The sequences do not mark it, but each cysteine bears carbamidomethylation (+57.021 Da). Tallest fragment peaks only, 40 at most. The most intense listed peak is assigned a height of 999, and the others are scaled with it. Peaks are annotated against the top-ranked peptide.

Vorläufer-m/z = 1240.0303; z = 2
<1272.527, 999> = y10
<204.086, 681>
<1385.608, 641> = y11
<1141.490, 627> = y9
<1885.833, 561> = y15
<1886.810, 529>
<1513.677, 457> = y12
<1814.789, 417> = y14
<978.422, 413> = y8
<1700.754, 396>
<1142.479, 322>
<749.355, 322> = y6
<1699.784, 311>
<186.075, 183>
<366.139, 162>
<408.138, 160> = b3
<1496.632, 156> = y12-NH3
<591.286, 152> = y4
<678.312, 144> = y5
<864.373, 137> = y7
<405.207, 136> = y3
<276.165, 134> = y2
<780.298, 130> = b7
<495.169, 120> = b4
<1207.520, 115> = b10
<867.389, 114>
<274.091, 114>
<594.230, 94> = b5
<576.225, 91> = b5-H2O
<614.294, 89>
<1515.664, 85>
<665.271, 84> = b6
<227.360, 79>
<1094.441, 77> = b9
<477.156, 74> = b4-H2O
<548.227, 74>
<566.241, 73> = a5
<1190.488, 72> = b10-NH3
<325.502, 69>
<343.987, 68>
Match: YEDSVADWQIMYNDASWETR, probability 99%
Calculated monoisotopic mass: 2478.0434 Da; Precursor mass error: +1.1 ppm; Intensity explained: 66%; Source protein: Neutral ceramidase (Asah2, Q9JHE3); Order not fixed by the main ion series: Y1-D3, T19-R20

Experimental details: Sample details: strain: C57BL/6J; material: feces; treatment: 20% casein protein diet. Cleavage enzyme: trypsin. Instrument used: Q Exactive HF. Fragmentation used: HCD.